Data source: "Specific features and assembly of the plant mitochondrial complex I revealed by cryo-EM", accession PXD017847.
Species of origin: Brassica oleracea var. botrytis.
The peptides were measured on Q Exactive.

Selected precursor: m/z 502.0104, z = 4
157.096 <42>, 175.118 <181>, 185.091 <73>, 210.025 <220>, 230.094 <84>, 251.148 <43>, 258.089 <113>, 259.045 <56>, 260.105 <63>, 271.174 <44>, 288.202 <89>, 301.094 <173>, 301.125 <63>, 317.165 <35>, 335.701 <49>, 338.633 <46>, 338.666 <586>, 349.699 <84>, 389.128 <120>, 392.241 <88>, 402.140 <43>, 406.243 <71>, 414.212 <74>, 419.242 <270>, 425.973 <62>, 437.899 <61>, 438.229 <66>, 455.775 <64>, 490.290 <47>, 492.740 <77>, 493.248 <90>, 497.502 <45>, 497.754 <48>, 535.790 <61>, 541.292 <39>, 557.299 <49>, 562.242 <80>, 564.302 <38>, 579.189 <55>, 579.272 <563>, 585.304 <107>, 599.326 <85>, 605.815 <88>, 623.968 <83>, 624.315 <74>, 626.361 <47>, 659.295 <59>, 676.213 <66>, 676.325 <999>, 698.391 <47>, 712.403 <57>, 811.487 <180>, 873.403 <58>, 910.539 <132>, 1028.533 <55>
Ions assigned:
157.10: b2
175.12: y1
230.09: internal PC(+57.02)-28
251.15: internal HL
258.09: internal PC(+57.02)
260.11: internal VC(+57.02)
288.20: y2
301.13: internal YH
338.67: y5^2+
349.70: b6^2+
389.13: internal PC(+57.02)M
406.24: b7^2+
414.21: internal YHL
419.24: y3
455.78: b8^2+
497.50: precursor-18^4+
497.75: precursor-17^4+
535.79: b9^2+
562.24: y4-17
564.30: b10^2+
579.27: y4
585.30: b5
605.82: b11-18^2+
659.30: y5-17
676.33: y5
698.39: b6
811.49: b7
910.54: b8
Proposed peptide: VGKYHLLVC(+57.02)GTTPC(+57.02)MIR - 0.99
Modified residues: carbamidomethylation on C9 and carbamidomethylation on C14
Chemical formula: C87H145N25O23S3
Bonds covered: 12 of 16
Measured neutral mass: 2004.012 Da
Stretches of unproven order: V1-G2, K3-H5